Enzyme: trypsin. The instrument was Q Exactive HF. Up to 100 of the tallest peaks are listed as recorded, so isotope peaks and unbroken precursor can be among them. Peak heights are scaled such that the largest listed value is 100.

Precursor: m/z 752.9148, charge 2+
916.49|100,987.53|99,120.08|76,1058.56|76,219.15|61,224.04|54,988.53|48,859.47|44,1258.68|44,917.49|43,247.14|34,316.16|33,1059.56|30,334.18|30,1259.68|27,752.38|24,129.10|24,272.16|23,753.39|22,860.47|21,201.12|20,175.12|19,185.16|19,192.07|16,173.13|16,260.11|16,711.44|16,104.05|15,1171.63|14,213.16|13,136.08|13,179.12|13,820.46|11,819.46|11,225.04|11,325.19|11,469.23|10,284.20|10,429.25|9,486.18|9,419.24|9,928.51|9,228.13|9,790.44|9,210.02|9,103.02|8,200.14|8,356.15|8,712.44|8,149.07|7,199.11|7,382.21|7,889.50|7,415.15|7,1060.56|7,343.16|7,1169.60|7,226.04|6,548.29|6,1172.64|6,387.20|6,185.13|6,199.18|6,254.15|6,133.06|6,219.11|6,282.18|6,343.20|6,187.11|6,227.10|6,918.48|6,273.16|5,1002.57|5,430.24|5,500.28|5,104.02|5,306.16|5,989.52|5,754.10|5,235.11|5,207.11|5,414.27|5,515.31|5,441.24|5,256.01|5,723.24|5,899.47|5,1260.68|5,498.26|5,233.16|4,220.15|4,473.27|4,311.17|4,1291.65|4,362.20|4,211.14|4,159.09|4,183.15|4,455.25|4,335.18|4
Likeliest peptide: FVSLAAGPTLEIMR
Probability correct: 0.99
Modified residues: none
Error: +2.1 ppm
Cleavages seen: 9 of 13
What each peak is: 175.12 is y1 | 306.16 is y2 | 548.29 is y4 | 859.47 is y7 | 430.24 is y7(2+) | 916.49 is y8 | 987.53 is y9 | 1058.56 is y10 | 1258.68 is y12 | 247.14 is b2 | 334.18 is b3 | 899.47 is y8-17 | 316.16 is b3-18 | 429.25 is b4-18 | 500.28 is b5-18 | 219.15 is a2 | 173.13 is int(SL-28) | 185.13 is int(LA) | 187.11 is int(VS) | 199.11 is int(PT) | 201.12 is int(SL) | 254.15 is int(SLA-18) | 272.16 is int(SLA) | 343.20 is int(SLAA) | 104.05 is M immonium | 120.08 is F immonium | 220.15 is a2 isotope | 273.16 is int(SLA) isotope | 335.18 is b3 isotope | 860.47 is y7 isotope | 917.49 is y8 isotope | 988.53 is y9 isotope | 1059.56 is y10 isotope | 1259.68 is y12 isotope | 1260.68 is y12 2nd isotope